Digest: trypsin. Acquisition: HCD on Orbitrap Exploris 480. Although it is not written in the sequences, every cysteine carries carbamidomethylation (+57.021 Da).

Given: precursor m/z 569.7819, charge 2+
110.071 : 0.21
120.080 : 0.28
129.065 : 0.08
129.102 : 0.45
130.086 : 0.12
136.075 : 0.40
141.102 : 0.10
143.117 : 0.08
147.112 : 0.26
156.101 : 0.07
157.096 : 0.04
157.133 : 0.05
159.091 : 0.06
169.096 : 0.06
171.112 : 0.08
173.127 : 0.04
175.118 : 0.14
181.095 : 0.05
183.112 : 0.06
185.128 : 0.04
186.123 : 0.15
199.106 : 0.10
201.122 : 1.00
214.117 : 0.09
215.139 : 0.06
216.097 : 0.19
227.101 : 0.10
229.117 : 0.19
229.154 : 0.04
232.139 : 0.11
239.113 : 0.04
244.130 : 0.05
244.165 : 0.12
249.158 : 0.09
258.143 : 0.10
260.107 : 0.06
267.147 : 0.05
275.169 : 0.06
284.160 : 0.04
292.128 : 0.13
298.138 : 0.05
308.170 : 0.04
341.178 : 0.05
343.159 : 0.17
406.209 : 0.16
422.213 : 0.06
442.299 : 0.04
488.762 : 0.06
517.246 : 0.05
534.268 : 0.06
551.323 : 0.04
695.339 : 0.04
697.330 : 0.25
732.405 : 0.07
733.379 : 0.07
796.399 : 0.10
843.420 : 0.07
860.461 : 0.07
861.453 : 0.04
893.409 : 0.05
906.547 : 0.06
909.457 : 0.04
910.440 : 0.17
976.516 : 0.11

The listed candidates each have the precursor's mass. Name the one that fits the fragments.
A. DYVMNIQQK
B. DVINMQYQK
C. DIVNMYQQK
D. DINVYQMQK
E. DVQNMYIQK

D, namely DINVYQMQK.

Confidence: secure, 99%
Peak annotations: y1-H2O+ = 129.102, y1-NH3+ = 130.086, immonium Y = 136.075, y1+ = 147.112, int. NV-CO = 186.123, a2+ = 201.122, int. NV = 214.117, b2+ = 229.117, y2-NH3+ = 258.143, int. QM = 260.107, y2+ = 275.169, int. YQ = 292.128, b3+ = 343.159, y3+ = 406.209, y4-NH3+ = 517.246, y4+ = 534.268, y5+ = 697.330, y6+ = 796.399, y7-NH3+ = 893.409, y7+ = 910.440